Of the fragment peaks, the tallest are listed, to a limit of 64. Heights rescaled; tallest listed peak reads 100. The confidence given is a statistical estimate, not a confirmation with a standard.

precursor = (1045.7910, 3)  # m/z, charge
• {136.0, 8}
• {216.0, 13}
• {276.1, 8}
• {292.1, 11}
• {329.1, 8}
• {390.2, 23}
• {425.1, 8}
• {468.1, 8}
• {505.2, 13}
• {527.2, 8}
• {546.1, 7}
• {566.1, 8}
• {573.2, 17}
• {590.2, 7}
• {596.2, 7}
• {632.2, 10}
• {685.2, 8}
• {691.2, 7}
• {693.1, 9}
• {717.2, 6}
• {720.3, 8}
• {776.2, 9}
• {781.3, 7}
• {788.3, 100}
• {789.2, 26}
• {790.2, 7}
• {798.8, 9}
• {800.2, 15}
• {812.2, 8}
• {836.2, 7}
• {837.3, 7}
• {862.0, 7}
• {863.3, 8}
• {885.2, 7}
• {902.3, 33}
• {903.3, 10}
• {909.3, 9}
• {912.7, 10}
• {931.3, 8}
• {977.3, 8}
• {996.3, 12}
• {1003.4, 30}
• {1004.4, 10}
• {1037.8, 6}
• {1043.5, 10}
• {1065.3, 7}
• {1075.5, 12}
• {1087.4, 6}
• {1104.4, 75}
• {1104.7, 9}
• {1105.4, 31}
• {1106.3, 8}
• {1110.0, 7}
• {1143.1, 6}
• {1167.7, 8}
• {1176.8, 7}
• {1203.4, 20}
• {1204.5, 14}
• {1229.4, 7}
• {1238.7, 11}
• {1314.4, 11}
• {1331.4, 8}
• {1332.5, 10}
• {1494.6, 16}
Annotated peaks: y2 +TR 276.1, y3 +N 390.2, y4 +D 505.2, y5 +W 691.2, y6 +P 788.3, y7 +N 902.3, y8 +T 1003.4, y9 +T 1104.4, y10 +V 1203.4, y12 +YQ 1494.6, b2 +TN 216.0, b3 +L 329.1, b5 +DE 573.2, b6 +F 720.3, b13^2+ 685.2, y7-17 885.2, y9-17 1087.4, b16-18^2+ 812.2, immonium Y 136.0, y6 isotope 789.2, y7 isotope 903.3, y8 isotope 1004.4, y10 isotope 1204.5
Rank 1: TNLDEFGMGSSTENSAYQVTTNPWDNTR (very strong)
Modifications: none
Formula: C131H195N37O51S
Calculated mass: 3134.3523 Da
Error: -0.4 ppm
Explained intensity: 56%
Protein's organism: Trichodesmium erythraeum
Precursor neutral mass: 3134.351 Da

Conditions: Biological source: Trichodesmium erythraeum IMS101. Proteins extracted, embedded in polyacrylamide tube gel, reduced, alkylated, trypsin digested, peptides extracted; label-free LC-MS/MS on Orbitrap Fusion. Experimental condition: strain: IMS101. Digestion protease: trypsin. Measured on Orbitrap Fusion. The fragment scans are low resolution (about ±0.5 m/z).